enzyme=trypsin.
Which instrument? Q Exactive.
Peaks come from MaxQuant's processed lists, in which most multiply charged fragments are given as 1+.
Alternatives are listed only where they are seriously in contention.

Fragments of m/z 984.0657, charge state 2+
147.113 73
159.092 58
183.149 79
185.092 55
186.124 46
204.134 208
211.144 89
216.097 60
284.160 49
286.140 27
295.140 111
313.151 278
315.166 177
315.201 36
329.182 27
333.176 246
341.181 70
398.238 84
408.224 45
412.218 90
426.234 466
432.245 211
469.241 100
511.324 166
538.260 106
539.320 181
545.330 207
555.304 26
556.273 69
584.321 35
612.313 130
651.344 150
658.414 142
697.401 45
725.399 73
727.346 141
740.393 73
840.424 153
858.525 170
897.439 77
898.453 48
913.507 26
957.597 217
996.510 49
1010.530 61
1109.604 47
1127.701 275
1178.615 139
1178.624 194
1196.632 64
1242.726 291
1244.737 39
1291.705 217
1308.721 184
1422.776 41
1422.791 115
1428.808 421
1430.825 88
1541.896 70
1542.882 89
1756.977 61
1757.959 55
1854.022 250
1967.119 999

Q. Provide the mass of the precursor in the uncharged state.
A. Subtract 1.00728 from the m/z and multiply the result by 2: 1966.117 Da.

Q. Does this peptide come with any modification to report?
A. Negative.

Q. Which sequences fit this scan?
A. IPSQLWDGIVSIILVEGK
Estimated probability: 0.99

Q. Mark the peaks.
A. parent 1967.119 | b4 426.234 | y13 1428.808 | y12 1242.726 | int. PSQ 313.151 | y11 1127.701 | y17 1854.022 | y3 333.176 | y9 957.597 | b12-H2O 1291.705 | y4 432.245 | y2 204.134 | y5 545.330 | b11-H2O 1178.624 | b5 539.320 | y3-H2O 315.166 | y8 858.525 | a5 511.324 | b7 840.424 | y6 658.414 | int. PSQLW 612.313 | b13 1422.791 | int. PSQ-H2O 295.140 | b2 211.144 | a4 398.238 | a2 183.149 | b8 897.439 | y1 147.113 | b6 725.399 | y14 1541.896 | b11 1196.632 | y16 1756.977 | b9 1010.530 | int. SQ 216.097 | immonium W 159.092 | int. PS 185.092 | b10 1109.604 | y2-H2O 186.124 | a6 697.401 | b4-H2O 408.224 | int. DGI 286.140 | int. SQL 329.182

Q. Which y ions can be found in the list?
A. y1, y2, y3, y4, y5, y6, y8, y9, y11, y12, y13, y14, y16 and y17.

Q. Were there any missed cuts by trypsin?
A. None.

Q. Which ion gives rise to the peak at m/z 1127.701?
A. The peak at m/z 1127.701 is the ion y11, which here means the last 11 residues (GIVSIILVEGK), charge 1+.